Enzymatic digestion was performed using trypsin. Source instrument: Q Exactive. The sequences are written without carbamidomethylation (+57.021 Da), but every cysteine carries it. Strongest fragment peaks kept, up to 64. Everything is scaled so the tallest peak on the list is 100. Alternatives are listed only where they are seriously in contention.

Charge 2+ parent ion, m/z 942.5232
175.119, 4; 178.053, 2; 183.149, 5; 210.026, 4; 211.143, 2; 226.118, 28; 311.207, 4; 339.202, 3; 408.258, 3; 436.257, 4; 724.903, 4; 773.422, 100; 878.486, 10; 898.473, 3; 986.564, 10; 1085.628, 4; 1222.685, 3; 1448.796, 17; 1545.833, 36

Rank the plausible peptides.
  GAPLPPEHVLTQQVLER [secure]

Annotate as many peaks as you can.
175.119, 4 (y1); 178.053, 2 (n/a); 183.149, 5 (int. PL-CO); 210.026, 4 (n/a); 211.143, 2 (int. PL); 226.118, 28 (b3); 311.207, 4 (a4); 339.202, 3 (b4); 408.258, 3 (a5); 436.257, 4 (b5); 724.903, 4 (y12^2); 773.422, 100 (y13^2); 878.486, 10 (y15^2); 898.473, 3 (b9); 986.564, 10 (y8); 1085.628, 4 (y9); 1222.685, 3 (y10); 1448.796, 17 (y12); 1545.833, 36 (y13)